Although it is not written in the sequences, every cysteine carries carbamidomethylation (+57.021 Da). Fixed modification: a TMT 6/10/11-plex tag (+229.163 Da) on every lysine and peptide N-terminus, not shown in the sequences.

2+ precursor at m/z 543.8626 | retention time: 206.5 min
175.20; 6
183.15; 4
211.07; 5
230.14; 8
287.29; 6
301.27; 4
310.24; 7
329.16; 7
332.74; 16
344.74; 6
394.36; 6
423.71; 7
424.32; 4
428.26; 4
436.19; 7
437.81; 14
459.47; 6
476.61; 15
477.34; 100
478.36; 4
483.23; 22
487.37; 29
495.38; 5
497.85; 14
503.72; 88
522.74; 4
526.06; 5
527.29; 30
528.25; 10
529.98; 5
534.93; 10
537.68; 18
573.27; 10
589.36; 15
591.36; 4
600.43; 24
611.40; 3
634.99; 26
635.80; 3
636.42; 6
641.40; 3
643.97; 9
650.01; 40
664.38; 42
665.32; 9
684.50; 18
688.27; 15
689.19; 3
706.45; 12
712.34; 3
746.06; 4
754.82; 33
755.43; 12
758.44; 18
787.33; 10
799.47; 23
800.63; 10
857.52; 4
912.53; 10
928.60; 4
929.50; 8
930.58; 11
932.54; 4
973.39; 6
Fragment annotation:
m/z 175.20: y1+
m/z 301.27: a1+
m/z 329.16: b1+
m/z 534.93: prec-H2O++
m/z 589.36: b3+
m/z 611.40: y5+
m/z 758.44: y6+
m/z 799.47: b5+
m/z 800.63: b5+ isotope
m/z 912.53: b6+
Best match: VFLPLLR (prob. 0.90)
Modified residues: only the fixed ones | Matched intensity: 12% | Backbone bonds with an ion: 5 of 6 | Species: Rattus norvegicus

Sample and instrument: The sample was taken from Rattus norvegicus. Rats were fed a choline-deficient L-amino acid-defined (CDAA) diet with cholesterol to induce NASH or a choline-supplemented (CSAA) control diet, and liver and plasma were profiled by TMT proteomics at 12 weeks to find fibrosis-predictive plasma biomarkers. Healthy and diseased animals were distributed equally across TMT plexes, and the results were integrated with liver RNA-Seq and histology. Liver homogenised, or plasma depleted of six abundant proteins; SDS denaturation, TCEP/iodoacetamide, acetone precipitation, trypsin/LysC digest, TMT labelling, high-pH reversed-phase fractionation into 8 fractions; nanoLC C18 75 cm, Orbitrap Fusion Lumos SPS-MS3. Sample conditions: strain: Han Wistar (RjHan:WI); time: 12 weeks on diet; diet: CDAA and CSAA animals mixed in one TMT plex. Proteins were subjected to digestion with trypsin. The instrument was Orbitrap Fusion Lumos, and the fragmentation method was CID. MS2 resolution: low (0.5 m/z tolerance).